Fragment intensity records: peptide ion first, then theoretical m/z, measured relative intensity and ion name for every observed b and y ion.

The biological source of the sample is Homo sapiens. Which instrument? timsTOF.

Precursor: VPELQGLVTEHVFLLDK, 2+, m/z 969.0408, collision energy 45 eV
326.171=0.384 <b3>
375.224=0.351 <y3>
439.255=0.579 <b4>
488.308=0.427 <y4>
567.314=1.000 <b5>
624.335=0.270 <b6>
635.376=0.627 <y5>
734.445=0.249 <y6>
737.419=0.303 <b7>
836.488=0.432 <b8>
871.504=0.135 <y7>
937.535=0.124 <b9>
1000.546=0.384 <y8>
1066.578=0.260 <b10>
1101.594=0.313 <y9>
1200.662=0.222 <y10>
1203.637=0.254 <b11>
1302.705=0.141 <b12>
1313.746=0.260 <y11>
1370.768=0.362 <y12>
1449.774=0.357 <b13>
1675.942=0.535 <b15>

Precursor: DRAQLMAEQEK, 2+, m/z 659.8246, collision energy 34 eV
471.231=1.000 <b4>
604.294=0.929 <y5>
715.356=0.774 <b6>
735.334=0.524 <y6>
786.393=0.310 <b7>
915.435=0.893 <b8>
976.477=0.524 <y8>
1043.494=0.631 <b9>
1172.536=0.714 <b10>

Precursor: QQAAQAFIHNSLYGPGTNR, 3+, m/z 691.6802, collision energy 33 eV
382.688=0.725 <y7^2+>
447.231=1.000 <y4>
539.767=0.658 <y10^2+>
544.284=0.477 <y5>
598.294=0.477 <b6>
601.305=0.436 <y6>
608.297=0.778 <y11^2+>
664.839=0.389 <y12^2+>
745.363=0.450 <b7>
764.369=0.302 <y7>
765.378=0.335 <b14^2+>
773.892=0.557 <y14^2+>
837.921=0.436 <y15^2+>
873.440=0.483 <y16^2+>
908.958=0.873 <y17^2+>
964.485=0.456 <y9>
972.987=0.349 <y18^2+>
1078.528=0.591 <y10>
1215.587=0.376 <y11>

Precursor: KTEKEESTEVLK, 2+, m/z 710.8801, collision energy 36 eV
260.197=1.000 <y2>
359.193=0.238 <b3>
359.265=0.444 <y3>
487.287=0.543 <b4>
616.330=0.523 <b5>
676.388=0.636 <y6>
745.373=0.278 <b6>
805.430=0.305 <y7>
832.405=0.556 <b7>
933.452=0.172 <b8>
934.473=0.245 <y8>
1062.495=0.477 <b9>
1062.568=0.265 <y9>
1161.563=0.271 <b10>
1191.610=0.569 <y10>
1274.647=0.338 <b11>
1292.658=0.371 <y11>

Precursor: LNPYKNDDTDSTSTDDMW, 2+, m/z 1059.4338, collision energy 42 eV
228.134=0.487 <b2>
336.138=0.529 <y2>
451.165=0.513 <y3>
566.192=0.311 <y4>
616.345=0.597 <b5>
667.239=0.765 <y5>
754.271=0.328 <y6>
855.319=0.471 <y7>
942.351=0.773 <y8>
960.442=1.000 <b8>
1061.490=0.756 <b9>
1176.517=0.437 <b10>

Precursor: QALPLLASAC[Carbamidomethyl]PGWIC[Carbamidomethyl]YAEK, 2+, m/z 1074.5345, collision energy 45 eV
313.187=0.600 <b3>
347.193=0.855 <y3>
636.408=1.000 <b6>
707.445=0.833 <b7>
783.371=0.600 <y6>
794.477=0.389 <b8>
865.514=0.844 <b9>
969.450=0.433 <y7>
1123.524=0.433 <y9>
1441.624=0.745 <y12>

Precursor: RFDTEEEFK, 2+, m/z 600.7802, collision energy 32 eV
294.181=0.809 <y2>
419.204=0.706 <b3>
423.224=0.904 <y3>
520.251=0.316 <b4>
552.266=0.316 <y4>
649.294=0.382 <b5>
778.337=0.750 <b6>
782.357=0.368 <y6>
897.384=0.522 <y7>
907.379=0.743 <b7>
1044.452=0.257 <y8>
1054.448=1.000 <b8>

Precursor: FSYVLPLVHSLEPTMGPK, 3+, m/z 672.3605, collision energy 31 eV
497.239=0.322 <b4>
548.776=0.571 <y10^2+>
598.311=0.464 <y11^2+>
630.328=0.378 <y6>
703.379=0.369 <y13^2+>
759.371=0.279 <y7>
759.921=1.000 <y14^2+>
809.455=0.498 <y15^2+>
890.987=0.669 <y16^2+>
919.529=0.133 <b8>
934.503=0.223 <y17^2+>
934.984=0.455 <b17^2+>
1096.546=0.266 <y10>

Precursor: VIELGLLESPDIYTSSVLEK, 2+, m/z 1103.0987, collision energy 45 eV
342.202=0.385 <b3>
389.239=0.539 <y3>
455.286=0.183 <b4>
488.308=0.490 <y4>
512.308=0.351 <b5>
575.340=0.298 <y5>
625.392=1.000 <b6>
662.372=0.461 <y6>
738.476=0.481 <b7>
763.420=0.216 <y7>
867.519=0.534 <b8>
926.483=0.356 <y8>
954.551=0.279 <b9>
1039.567=0.351 <y9>
1251.647=0.404 <y11>
1279.714=0.163 <b12>
1338.679=0.414 <y12>
1467.721=0.356 <y13>
1580.805=0.245 <y14>
1693.889=0.130 <y15>

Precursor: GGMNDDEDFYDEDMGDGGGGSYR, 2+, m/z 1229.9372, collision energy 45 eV
653.300=0.596 <y7>
719.230=1.000 <b7>
825.349=0.719 <y9>
834.257=0.955 <b8>
956.389=0.337 <y10>
981.325=0.461 <b9>
1071.416=0.652 <y11>
1315.486=0.708 <y13>
1478.549=0.326 <y14>